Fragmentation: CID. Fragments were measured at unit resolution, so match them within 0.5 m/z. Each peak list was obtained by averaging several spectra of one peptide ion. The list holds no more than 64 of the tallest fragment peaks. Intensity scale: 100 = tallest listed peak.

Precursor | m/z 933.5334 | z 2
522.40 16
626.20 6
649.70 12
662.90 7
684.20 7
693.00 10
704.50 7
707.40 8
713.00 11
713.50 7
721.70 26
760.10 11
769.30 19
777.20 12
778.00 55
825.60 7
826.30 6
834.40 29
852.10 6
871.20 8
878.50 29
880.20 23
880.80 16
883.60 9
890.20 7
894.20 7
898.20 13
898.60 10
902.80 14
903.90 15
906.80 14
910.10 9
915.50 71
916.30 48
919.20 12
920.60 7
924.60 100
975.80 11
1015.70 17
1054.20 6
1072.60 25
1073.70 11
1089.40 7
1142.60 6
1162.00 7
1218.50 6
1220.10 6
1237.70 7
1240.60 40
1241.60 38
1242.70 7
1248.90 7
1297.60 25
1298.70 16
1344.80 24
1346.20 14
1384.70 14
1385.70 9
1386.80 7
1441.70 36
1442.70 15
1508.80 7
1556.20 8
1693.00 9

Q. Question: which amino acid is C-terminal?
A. R = arginine.

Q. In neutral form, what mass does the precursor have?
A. Take the m/z, subtract 1.00728, multiply what remains by 2, and you get 1865.052 Da.

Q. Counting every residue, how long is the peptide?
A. It has 19 residues.

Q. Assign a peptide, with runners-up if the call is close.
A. VVIIGSGPAGHTAAIYLAR
Probability: 99%

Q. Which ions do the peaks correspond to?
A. 924.60: p-H2O++ | 778.00: y16++ | 1240.60: y12 | 1241.60: y12 13C | 1441.70: y15 | 878.50: y8 | 721.70: y15++ | 1072.60: y10 | 1297.60: y13 | 1344.80: b15 | 1015.70: y9 | 522.40: y4 | 1298.70: y13 13C | 1442.70: y15 13C | 1384.70: y14 | 1073.70: y10 13C | 693.00: y14++ | 1385.70: y14 13C | 825.60: y17-H2O++ | 1142.60: b13-H2O

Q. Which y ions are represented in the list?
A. y4, y8, y9, y10, y12, y13, y14, y15 and y16.